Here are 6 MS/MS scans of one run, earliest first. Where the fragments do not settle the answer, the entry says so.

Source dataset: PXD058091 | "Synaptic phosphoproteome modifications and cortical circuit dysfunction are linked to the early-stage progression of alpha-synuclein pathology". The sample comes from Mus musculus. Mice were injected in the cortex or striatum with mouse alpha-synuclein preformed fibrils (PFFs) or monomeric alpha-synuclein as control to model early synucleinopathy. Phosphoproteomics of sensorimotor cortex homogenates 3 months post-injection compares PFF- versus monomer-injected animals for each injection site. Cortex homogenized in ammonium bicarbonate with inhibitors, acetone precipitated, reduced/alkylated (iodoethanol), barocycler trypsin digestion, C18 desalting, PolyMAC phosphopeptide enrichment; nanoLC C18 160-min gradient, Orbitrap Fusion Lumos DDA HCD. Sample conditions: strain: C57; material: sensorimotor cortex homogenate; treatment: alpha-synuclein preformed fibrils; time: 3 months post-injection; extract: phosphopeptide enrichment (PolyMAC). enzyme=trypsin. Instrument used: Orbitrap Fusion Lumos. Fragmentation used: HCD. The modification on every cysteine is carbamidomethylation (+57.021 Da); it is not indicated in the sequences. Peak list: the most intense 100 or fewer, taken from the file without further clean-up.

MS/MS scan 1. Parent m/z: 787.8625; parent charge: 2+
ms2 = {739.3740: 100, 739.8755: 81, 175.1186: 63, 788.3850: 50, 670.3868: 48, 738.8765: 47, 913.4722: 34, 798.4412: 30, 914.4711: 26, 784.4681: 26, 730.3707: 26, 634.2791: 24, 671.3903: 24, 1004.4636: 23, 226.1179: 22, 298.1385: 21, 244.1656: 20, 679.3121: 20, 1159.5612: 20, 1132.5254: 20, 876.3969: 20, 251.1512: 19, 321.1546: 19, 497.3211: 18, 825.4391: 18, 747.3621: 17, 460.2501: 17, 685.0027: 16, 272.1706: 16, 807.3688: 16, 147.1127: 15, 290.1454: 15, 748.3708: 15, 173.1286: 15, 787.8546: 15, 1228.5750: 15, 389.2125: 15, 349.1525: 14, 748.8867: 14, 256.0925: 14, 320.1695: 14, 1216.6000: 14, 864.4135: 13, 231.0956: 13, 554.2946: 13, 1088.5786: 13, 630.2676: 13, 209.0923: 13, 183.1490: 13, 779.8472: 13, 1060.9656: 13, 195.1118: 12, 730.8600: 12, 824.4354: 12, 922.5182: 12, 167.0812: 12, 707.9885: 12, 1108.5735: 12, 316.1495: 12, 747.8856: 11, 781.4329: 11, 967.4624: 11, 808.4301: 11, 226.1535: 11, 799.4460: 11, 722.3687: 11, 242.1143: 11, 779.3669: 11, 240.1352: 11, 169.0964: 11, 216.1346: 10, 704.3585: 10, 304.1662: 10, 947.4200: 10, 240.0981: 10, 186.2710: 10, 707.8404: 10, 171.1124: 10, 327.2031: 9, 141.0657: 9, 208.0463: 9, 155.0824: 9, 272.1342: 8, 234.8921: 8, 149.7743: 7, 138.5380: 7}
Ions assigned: 175.1186 = y1 | 290.1454 = y2 | 389.2125 = y3 | 460.2501 = y4 | 670.3868 = y6 | 798.4412 = y7 | 913.4722 = y8 | 209.0923 = b2 | 272.1342 = y2-H2O | 349.1525 = b4-H3PO4 | 807.3688 = b8-H3PO4 | 738.8765 = prec-H3PO4²⁺ | 671.3903 = y6 isotope | 799.4460 = y7 isotope | 914.4711 = y8 isotope
Candidate peptides:
- (-17.03)-QPS(+79.97)ASKDQPLAVDR: 0.50
- (-17.03)-QPSAS(+79.97)KDQPLAVDR: 0.45
These differ only in where the modification sits.

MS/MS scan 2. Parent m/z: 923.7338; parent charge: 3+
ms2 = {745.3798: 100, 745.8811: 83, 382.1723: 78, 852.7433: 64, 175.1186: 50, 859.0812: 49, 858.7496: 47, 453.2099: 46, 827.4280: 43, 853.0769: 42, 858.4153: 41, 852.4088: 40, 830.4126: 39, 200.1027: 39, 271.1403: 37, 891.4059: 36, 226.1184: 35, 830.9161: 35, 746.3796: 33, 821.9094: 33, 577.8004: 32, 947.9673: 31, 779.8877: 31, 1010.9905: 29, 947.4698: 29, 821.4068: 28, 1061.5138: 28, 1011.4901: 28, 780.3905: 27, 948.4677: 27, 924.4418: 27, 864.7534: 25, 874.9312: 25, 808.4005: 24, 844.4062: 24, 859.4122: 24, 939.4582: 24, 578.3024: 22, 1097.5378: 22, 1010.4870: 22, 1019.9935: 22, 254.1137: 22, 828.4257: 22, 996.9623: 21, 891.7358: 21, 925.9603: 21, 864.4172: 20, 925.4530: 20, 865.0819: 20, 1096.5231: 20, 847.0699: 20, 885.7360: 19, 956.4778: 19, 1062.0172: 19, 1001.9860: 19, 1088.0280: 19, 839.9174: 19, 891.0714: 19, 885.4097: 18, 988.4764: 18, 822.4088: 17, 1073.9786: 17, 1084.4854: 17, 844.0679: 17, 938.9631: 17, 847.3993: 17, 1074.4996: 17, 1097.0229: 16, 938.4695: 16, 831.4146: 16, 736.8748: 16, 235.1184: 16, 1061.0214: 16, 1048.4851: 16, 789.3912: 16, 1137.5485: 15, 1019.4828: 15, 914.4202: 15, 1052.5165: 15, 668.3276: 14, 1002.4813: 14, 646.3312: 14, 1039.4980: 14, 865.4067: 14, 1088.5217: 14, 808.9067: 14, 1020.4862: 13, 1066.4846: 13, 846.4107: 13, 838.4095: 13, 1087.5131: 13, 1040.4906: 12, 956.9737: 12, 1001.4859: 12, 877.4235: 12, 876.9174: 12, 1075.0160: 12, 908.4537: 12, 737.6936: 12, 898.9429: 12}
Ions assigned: 175.1186 = y1 | 827.4280 = y7 | 577.8004 = y11²⁺ | 646.3312 = y12²⁺ | 745.3798 = y14²⁺ | 254.1137 = b3 | 382.1723 = b4 | 453.2099 = b5 | 779.8877 = y15-H3PO4²⁺ | 830.4126 = y16-H3PO4²⁺ | 898.9429 = y17-H3PO4²⁺ | 947.4698 = y18-H3PO4²⁺ | 914.4202 = b10-H3PO4 | 226.1184 = a3 | 891.0714 = prec-H3PO4³⁺ | 271.1403 = internal-AAQ | 578.3024 = y11²⁺ isotope | 745.8811 = y14²⁺ isotope | 746.3796 = y14²⁺ 2nd isotope | 780.3905 = y15-H3PO4²⁺ isotope | 828.4257 = y7 isotope | 830.9161 = y16-H3PO4²⁺ isotope | 831.4146 = y16-H3PO4²⁺ 2nd isotope | 891.4059 = prec-H3PO4³⁺ isotope | 891.7358 = prec-H3PO4³⁺ 2nd isotope | 947.9673 = y18-H3PO4²⁺ isotope | 948.4677 = y18-H3PO4²⁺ 2nd isotope
Candidate peptides:
- (-17.03)-QAAQATGS(+79.97)PHTS(+79.97)PTHGGGRPMPMPVR: 0.80
- (-17.03)-QAAQAT(+79.97)GSPHTS(+79.97)PTHGGGRPMPMPVR: 0.15
These differ only in where the modification sits.

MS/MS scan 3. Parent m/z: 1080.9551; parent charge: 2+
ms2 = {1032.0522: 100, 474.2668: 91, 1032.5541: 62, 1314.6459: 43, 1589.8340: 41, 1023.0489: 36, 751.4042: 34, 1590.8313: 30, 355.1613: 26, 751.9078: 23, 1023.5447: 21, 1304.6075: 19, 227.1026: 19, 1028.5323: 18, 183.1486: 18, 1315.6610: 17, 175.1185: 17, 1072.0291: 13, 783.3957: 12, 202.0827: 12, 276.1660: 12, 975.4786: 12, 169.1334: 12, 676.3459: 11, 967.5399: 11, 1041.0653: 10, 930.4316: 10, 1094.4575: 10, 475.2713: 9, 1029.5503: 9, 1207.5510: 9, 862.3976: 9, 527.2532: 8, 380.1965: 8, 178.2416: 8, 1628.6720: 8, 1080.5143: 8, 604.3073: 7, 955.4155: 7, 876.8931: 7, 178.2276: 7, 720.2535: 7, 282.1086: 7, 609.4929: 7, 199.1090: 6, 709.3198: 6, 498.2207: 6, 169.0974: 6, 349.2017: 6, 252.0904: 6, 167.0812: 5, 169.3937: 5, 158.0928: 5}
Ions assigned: 175.1185 = y1 | 604.3073 = y5 | 862.3976 = y7 | 975.4786 = y8 | 1314.6459 = y11 | 202.0827 = b2 | 158.0928 = y1-NH3
Candidate peptides:
- NSGY(+79.97)DTEPEIIEETNVDR: 0.65
- NSGYDT(+79.97)EPEIIEETNVDR: 0.25
These differ only in where the modification sits.

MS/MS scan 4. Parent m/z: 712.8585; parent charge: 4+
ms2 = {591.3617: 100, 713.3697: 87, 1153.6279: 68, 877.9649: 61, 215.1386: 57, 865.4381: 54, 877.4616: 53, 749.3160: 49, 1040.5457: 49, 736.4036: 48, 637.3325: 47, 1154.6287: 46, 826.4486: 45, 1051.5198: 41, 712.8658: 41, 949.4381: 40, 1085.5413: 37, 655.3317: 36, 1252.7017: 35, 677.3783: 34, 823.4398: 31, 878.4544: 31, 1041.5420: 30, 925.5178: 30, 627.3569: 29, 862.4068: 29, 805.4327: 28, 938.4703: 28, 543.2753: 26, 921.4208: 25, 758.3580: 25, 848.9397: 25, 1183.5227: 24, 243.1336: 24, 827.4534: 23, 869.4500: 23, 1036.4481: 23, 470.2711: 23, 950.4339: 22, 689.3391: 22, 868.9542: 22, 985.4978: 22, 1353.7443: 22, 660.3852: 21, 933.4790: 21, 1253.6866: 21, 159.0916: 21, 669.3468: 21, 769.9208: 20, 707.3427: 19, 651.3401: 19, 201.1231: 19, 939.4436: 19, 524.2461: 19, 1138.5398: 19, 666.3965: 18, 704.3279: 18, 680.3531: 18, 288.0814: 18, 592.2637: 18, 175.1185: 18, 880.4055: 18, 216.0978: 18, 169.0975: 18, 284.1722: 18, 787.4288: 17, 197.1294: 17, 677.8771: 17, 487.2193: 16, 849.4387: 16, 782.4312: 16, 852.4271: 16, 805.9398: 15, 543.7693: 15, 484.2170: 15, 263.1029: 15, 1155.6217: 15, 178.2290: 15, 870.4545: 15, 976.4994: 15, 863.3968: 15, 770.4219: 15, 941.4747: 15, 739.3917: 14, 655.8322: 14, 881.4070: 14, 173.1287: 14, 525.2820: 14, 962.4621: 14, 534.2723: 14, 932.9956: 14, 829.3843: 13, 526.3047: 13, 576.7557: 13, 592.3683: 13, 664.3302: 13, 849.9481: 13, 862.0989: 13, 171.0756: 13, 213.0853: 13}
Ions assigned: 526.3047 = y5 | 627.3569 = y6 | 826.4486 = y8 | 925.5178 = y9 | 1040.5457 = y10 | 1153.6279 = y11 | 1252.7017 = y12 | 1353.7443 = y13 | 677.3783 = y13²⁺ | 769.9208 = y15²⁺ | 805.4327 = y16²⁺ | 848.9397 = y17²⁺ | 877.4616 = y18²⁺ | 941.4747 = y19²⁺ | 880.4055 = b7 | 484.2170 = b8²⁺ | 576.7557 = b10²⁺ | 962.4621 = b18²⁺ | 868.9542 = y18-NH3²⁺ | 932.9956 = y19-NH3²⁺ | 976.4994 = y20-NH3²⁺ | 525.2820 = b4-H3PO4 | 669.3468 = b6-H3PO4 | 749.3160 = b6-H2O | 782.4312 = b7-H3PO4 | 862.4068 = b7-H2O | 863.3968 = b7-NH3 | 949.4381 = b8-H2O | 216.0978 = internal-GSA | 159.0916 = imm(W) | 677.8771 = y13²⁺ isotope | 770.4219 = y15²⁺ isotope | 805.9398 = y16²⁺ isotope | 827.4534 = y8 isotope | 849.4387 = y17²⁺ isotope | 849.9481 = y17²⁺ 2nd isotope | 869.4500 = y18-NH3²⁺ isotope | 877.9649 = y18²⁺ isotope | 881.4070 = b7 isotope | 950.4339 = b8-H2O isotope | 1041.5420 = y10 isotope | 1154.6287 = y11 isotope
Candidate peptides:
- WRS(+79.97)LGSLSQGSANATVLDVAQTGGHKK: 0.90
- WRSLGS(+79.97)LSQGSANATVLDVAQTGGHKK: 0.05
These differ only in where the modification sits.
Mods: phosphorylation on S3
Share of listed intensity explained: 43%
Bonds covered: 14 of 26
Source protein: Rap guanine nucleotide exchange factor 2 (Rapgef2, Q8CHG7)
Further peaks fit a co-eluting peptide: DDGSWEVIEGYR (2+, m/z 713.32): 175.1185 = y1 | 288.0814 = b3 | 524.2461 = y4 | 637.3325 = y5 | 865.4381 = y7 | 1051.5198 = y8

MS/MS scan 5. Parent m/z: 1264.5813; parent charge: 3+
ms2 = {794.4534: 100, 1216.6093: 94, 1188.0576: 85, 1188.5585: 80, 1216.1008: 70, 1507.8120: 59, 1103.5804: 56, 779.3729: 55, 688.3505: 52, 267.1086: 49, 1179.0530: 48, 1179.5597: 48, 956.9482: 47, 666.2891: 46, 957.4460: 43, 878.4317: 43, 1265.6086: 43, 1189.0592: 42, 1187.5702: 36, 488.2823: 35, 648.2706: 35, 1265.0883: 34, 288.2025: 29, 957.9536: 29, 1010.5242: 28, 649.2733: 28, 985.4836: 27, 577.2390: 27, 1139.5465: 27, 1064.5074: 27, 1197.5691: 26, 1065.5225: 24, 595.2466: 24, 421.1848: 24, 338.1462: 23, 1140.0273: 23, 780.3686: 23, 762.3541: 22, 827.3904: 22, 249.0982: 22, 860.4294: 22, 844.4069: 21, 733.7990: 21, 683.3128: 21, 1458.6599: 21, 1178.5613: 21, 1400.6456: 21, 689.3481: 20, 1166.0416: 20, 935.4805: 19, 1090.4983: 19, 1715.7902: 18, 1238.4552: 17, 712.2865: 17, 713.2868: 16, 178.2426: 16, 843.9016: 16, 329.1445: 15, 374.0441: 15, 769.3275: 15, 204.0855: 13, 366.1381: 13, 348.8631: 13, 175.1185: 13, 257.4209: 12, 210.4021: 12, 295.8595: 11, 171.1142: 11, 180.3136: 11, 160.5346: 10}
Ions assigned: 175.1185 = y1 | 288.2025 = y2 | 488.2823 = y4 | 843.9016 = y14²⁺ | 956.9482 = y16²⁺ | 267.1086 = b2 | 338.1462 = b3 | 595.2466 = b5 | 666.2891 = b6 | 779.3729 = b7 | 878.4317 = b8 | 1064.5074 = b9 | 1458.6599 = y12-H2O | 1090.4983 = y19-H3PO4²⁺ | 1187.5702 = y21-H3PO4²⁺ | 249.0982 = b2-H2O | 577.2390 = b5-H2O | 648.2706 = b6-H2O | 860.4294 = b8-H2O | 1400.6456 = b12-NH3 | 329.1445 = internal-AQE | 649.2733 = b6-H2O isotope | 844.4069 = y14²⁺ isotope | 957.4460 = y16²⁺ isotope | 957.9536 = y16²⁺ 2nd isotope
Candidate peptides:
- EHAQEAIVWQQPPPTS(+79.97)PEPLEDEDRQTDAELR: 0.80
- EHAQEAIVWQQPPPT(+79.97)SPEPLEDEDRQTDAELR: 0.10
These differ only in where the modification sits.

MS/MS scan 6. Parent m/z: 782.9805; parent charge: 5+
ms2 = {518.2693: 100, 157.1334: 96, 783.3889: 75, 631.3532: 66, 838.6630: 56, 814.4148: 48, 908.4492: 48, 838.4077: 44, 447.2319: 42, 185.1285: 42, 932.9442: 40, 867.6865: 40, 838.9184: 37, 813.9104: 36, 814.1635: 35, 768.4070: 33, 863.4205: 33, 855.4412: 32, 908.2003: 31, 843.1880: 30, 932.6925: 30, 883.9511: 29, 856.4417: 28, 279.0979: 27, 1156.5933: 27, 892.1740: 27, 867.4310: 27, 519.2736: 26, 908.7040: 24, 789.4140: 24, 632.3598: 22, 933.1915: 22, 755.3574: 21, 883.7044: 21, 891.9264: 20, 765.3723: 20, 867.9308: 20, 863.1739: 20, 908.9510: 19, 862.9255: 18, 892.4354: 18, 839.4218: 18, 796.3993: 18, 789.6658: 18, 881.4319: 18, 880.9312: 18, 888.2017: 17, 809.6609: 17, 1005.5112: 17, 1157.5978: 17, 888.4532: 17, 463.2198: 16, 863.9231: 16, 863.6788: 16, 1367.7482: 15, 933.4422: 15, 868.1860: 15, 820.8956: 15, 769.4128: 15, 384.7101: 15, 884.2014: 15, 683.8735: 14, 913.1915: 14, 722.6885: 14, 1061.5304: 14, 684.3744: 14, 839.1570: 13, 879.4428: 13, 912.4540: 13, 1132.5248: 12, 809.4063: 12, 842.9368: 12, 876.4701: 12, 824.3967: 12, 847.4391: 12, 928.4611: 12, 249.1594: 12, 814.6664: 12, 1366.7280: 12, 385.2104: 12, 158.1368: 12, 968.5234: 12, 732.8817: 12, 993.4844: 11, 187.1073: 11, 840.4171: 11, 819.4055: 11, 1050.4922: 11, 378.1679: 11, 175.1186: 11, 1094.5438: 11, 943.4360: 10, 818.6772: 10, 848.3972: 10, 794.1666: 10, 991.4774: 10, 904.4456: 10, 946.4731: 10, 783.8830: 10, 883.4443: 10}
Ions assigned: 175.1186 = y1 | 447.2319 = y5 | 518.2693 = y6 | 631.3532 = y7 | 768.4070 = y8 | 384.7101 = y8²⁺ | 855.4412 = y9 | 968.5234 = y10 | 1156.5933 = y12 | 1366.7280 = y14 | 683.8735 = y14²⁺ | 1050.4922 = y29³⁺ | 185.1285 = b2 | 463.2198 = b4 | 838.4077 = y9-NH3 | 928.4611 = y18-H3PO4²⁺ | 1132.5248 = b20-NH3²⁺ | 157.1334 = a2 | 378.1679 = internal-YDV | 158.1368 = a2 isotope | 385.2104 = y8²⁺ isotope | 519.2736 = y6 isotope | 632.3598 = y7 isotope | 684.3744 = y14²⁺ isotope | 769.4128 = y8 isotope | 856.4417 = y9 isotope | 1157.5978 = y12 isotope
Candidate peptides:
- ALYDVAEAEERFPAAARPRS(+79.97)PS(+79.97)PISTLSHLAGSAGR: 0.90
Mods: phosphorylation on S20 and phosphorylation on S22
Share of listed intensity explained: 34%
Bonds covered: 12 of 35
Source protein: Metabotropic glutamate receptor 5 (Grm5, Q3UVX5)